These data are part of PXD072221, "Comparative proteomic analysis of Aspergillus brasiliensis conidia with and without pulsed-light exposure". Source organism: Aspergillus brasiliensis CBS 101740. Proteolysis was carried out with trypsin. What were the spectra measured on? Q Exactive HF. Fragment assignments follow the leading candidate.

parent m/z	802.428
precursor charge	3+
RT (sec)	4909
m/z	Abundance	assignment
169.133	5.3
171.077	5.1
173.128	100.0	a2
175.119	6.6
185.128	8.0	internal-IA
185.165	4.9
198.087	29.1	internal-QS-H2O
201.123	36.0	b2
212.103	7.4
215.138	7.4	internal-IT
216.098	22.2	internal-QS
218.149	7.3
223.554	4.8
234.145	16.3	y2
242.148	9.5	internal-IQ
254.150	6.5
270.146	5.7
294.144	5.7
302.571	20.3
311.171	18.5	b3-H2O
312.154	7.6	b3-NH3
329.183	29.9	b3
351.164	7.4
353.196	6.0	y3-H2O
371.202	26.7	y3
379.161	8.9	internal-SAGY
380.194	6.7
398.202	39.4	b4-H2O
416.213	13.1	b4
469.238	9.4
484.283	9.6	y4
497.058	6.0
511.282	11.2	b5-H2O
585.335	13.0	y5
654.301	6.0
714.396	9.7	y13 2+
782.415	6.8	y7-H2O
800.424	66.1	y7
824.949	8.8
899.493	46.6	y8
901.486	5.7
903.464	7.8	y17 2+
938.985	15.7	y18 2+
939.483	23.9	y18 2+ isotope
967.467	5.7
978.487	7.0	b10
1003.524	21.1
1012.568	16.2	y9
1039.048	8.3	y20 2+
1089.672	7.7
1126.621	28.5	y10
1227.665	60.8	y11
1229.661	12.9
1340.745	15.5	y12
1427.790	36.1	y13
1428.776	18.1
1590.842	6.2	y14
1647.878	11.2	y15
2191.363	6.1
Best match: SIQSIASAGYSITNLVSQTLHSK
Confidence in the match: secure
Monoisotopic mass: 2404.2598 Da | Bond coverage: 18 of 22 | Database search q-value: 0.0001 | Protein match: Nephrocystin 3-like N-terminal domain-containing protein (ASPBRDRAFT_211648, A0A1L9U3L0) | Residues: 550-572 | Taxon: Aspergillus brasiliensis | Neutral mass: 2404.262 Da | Residues the ladder does not order: S1-I2, S7-A8, S17-Q18, S22-K23